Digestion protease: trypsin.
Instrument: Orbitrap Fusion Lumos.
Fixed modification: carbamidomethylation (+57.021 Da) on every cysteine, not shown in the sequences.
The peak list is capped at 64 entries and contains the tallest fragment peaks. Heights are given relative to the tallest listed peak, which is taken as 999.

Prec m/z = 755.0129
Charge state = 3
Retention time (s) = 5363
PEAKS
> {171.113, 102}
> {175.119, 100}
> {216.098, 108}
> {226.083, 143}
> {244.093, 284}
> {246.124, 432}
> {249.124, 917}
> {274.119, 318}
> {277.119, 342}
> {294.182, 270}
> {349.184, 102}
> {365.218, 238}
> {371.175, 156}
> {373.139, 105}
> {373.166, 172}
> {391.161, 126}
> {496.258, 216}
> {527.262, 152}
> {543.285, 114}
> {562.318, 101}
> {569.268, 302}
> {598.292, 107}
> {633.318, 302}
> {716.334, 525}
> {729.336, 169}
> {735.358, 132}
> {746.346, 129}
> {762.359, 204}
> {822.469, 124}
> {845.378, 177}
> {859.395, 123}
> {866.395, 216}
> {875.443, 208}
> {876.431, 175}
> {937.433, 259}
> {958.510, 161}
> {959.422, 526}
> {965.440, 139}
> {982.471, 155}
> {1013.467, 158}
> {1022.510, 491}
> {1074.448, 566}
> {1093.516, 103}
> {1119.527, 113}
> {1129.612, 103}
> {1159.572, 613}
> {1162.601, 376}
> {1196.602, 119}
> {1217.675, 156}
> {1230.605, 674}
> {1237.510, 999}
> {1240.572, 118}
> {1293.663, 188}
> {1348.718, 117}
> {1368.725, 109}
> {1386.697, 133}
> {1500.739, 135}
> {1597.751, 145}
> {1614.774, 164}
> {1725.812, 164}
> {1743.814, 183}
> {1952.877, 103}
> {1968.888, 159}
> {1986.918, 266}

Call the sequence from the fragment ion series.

A neutral mass of 2262.017 Da follows from the precursor at m/z 755.0129 with charge 3+.

y series (read from the C-terminus; start 19.018, water plus a proton):
y2 294.182: +275.164 = a gap that fits F + K (order open)
y3 365.218: +71.036 = A
y4 496.258: +131.040 = M
y5 633.318: +137.060 = H
y6 762.359: +129.041 = E
y7 875.443: +113.084 = L/I
y8 1022.510: +147.067 = F
y9 1159.572: +137.062 = H
y10 1230.605: +71.033 = A
y ion 1386.697: +156.092 = a gap that fits R, or G + V (order open)
y ion 1500.739: +114.042 = N
y ion 1614.774: +114.035 = N
y ion 1743.814: +129.040 = E
y ion 1986.918: +243.104 = a gap that fits D + K, or D + Q, or E + N, or G + W (order open)
Remainder from the last y ion to MH+: 276.11 = a gap that fits E + F (order open)

Reading the b ions from the N-terminus, with a proton (1.007) as the start:
b2 277.119: +276.112 = a gap that fits E + F (order open)
b3 391.161: +114.042 = N

Across the two ladders, b 391.161 to the complement of y 1743.814: 129.06 = E

Together the steps give [276.112 Da]NEENN[156.092 Da]AHFLEHMA[275.164 Da], with each open stretch written as its mass. Mass does not tell L from I, so L stands for either.

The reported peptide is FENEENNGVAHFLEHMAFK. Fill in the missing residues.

276.112: FE, 276.111 by calculation
156.092: GV, 156.090 by calculation
275.164: FK, 275.163 by calculation
Its calculated mass is 2262.016 Da, and the precursor gives 2262.017.

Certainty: very high, 99%
Labelled peaks:
| m/z | ion |
|---|---|
| 294.182 | y2 |
| 365.218 | y3 |
| 496.258 | y4 |
| 633.318 | y5 |
| 762.359 | y6 |
| 875.443 | y7 |
| 1022.510 | y8 |
| 1159.572 | y9 |
| 1230.605 | y10 |
| 1386.697 | y12 |
| 1500.739 | y13 |
| 1614.774 | y14 |
| 1743.814 | y15 |
| 1986.918 | y17 |
| 277.119 | b2 |
| 391.161 | b3 |
| 373.166 | y6-NH3^2 |
| 1597.751 | y14-NH3 |
| 1725.812 | y15-H2O |
| 1968.888 | y17-H2O |
| 249.124 | a2 |
| 171.113 | VA internal |
| 216.098 | EN-CO internal |
| 226.083 | EN-H2O internal |
| 244.093 | EN internal |
| 527.262 | HFLE internal |